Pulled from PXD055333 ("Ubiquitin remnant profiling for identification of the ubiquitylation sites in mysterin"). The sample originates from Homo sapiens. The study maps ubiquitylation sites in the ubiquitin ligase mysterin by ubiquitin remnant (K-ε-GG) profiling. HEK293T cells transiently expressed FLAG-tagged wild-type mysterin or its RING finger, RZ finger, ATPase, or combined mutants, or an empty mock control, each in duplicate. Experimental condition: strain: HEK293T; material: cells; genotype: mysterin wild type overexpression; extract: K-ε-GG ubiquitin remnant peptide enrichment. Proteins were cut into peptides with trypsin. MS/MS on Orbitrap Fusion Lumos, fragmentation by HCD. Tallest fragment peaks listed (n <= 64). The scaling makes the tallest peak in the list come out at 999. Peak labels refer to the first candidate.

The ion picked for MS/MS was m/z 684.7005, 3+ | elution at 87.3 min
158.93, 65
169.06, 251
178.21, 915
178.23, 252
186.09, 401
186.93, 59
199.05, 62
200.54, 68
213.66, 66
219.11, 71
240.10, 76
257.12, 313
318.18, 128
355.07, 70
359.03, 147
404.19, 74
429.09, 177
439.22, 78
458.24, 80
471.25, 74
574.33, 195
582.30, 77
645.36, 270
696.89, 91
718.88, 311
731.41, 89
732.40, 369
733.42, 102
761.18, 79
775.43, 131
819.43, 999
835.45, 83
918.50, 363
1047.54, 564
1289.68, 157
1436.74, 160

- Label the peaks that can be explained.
  574.33 is y5, 645.36 is y6 +A, 732.40 is y7 +S, 819.43 is y8 +S, 918.50 is y9 +V, 1047.54 is y10 +E, 1289.68 is y11 +K(gg), 1436.74 is y12 +F, 718.88 is y12(2+), 775.43 is y13(2+) +I, 186.09 is b2 +GQ, 257.12 is b3 +A, 404.19 is b4 +F, 169.06 is b2-NH3, 240.10 is b3-NH3, 219.11 is internal AF, 318.18 is internal AFV, 471.25 is internal K(gg)EV

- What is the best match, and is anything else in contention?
  GQAFVIFK(gg)EVSSATNALR
Confidence: 99%

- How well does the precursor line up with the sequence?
  From the calculated m/z, 684.7006, an error of -0.2 ppm follows.

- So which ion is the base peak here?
  At m/z 819.43: y8, corresponding to the last 8 residues (SSATNALR), charge 1+.

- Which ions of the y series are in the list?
  y5, y6, y7, y8, y9, y10, y11, y12 and y13.